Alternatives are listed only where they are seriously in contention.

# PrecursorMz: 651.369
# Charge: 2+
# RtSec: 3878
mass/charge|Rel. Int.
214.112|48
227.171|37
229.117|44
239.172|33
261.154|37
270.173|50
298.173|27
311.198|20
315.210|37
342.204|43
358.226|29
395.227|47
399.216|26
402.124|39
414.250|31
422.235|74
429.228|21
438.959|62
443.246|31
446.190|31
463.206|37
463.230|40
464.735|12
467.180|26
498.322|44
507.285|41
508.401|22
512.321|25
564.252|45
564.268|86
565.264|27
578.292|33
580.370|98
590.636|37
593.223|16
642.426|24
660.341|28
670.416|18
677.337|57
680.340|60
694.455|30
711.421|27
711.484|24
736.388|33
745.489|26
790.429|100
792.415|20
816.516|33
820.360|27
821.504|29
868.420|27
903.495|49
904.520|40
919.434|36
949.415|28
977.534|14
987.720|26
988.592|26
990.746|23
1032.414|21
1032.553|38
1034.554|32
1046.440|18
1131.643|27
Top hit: GIVELLLTSDNK
Estimated confidence: confident, 99%
Modified residues: none
Formula: C57H100N14O20
Share of listed intensity explained: 24%
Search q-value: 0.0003
Protein: Beta-galactosidase-1-like protein 2 (GLB1L2, Q8IW92)
Measured neutral mass: 1300.723 Da
Peak annotations:
| m/z | ion |
|---|---|
| 261.15 | y2 |
| 463.21 | y4 |
| 564.27 | y5 |
| 677.34 | y6 |
| 790.43 | y7 |
| 903.50 | y8 |
| 1032.55 | y9 |
| 1131.64 | y10 |
| 399.22 | b4 |
| 446.19 | y4-NH3 |
| 443.25 | y8-H2O 2+ |
| 821.50 | b8-H2O |

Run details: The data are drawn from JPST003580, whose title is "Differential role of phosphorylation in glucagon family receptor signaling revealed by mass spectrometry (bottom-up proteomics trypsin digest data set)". Sample organism: Homo sapiens. Recorded for this sample: strain: FreeStyle 293-F; material: cells; treatment: biotinylated GCGR agonist; dose: 1 µM; time: 10 min. Digestion: trypsin.